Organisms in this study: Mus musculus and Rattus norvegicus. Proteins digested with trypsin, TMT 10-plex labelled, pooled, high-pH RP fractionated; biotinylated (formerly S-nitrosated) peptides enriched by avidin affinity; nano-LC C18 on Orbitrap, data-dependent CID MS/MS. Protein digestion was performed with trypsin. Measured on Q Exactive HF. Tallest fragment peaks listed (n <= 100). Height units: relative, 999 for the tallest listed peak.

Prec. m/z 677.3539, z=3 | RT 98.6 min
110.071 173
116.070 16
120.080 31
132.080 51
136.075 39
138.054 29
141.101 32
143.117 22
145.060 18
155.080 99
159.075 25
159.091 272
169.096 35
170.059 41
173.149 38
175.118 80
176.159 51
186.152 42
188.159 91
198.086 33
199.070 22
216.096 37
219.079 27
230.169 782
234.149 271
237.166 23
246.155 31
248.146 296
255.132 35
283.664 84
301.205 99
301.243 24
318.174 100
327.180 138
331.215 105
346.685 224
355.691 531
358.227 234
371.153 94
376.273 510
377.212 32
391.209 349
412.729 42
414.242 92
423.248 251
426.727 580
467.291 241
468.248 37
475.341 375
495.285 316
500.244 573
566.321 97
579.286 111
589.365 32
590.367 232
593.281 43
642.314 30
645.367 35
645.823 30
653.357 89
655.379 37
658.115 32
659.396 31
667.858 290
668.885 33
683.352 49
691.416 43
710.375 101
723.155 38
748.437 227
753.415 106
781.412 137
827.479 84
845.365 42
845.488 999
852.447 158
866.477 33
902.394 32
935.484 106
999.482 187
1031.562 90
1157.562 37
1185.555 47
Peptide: [TMT6plex]-AGHASGAAM[Oxidation]WPGTDVK[TMT6plex] [firm]
Mods: a TMT 6/10/11-plex tag on the N-terminus, oxidation on M9 and a TMT 6/10/11-plex tag on K16 | Formula: C83[13C]8H142N22[15N]2O26S | Share of listed intensity explained: 82% | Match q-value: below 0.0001 | Protein's organism: Rattus norvegicus | Observed mass: 2029.040 Da | Order taken from the database: none
Fragment assignments:
- imm. H, 110.071
- internal SG, 145.060
- internal PG, 155.080
- internal AS, 159.075
- imm. W, 159.091
- internal ASG-H2O, 198.086
- internal ASG, 216.096
- internal AM[Oxidation], 219.079
- whole tag, 230.169
- b3 2+, 248.146
- b4 2+, 283.664
- b1, 301.205
- b5-H2O 2+, 318.174
- b5 2+, 327.180
- b6-H2O 2+, 346.685
- b6 2+, 355.691
- b2, 358.227
- internal PGTD, 371.153
- y1, 376.273
- b7 2+, 391.209
- y6-H2O 2+, 414.242
- y6 2+, 423.248
- b8 2+, 426.727
- a3, 467.291
- y2, 475.341
- b3, 495.285
- b9 2+, 500.244
- b4, 566.321
- y3, 590.367
- b10 2+, 593.281
- b5, 653.357
- y4, 691.416
- b6, 710.375
- y5, 748.437
- a7, 753.415
- b7, 781.412
- y6-H2O, 827.479
- y6, 845.488
- b8, 852.447
- b9-CH4SO, 935.484
- b9, 999.482
- y7, 1031.562
- a10, 1157.562
- b10, 1185.555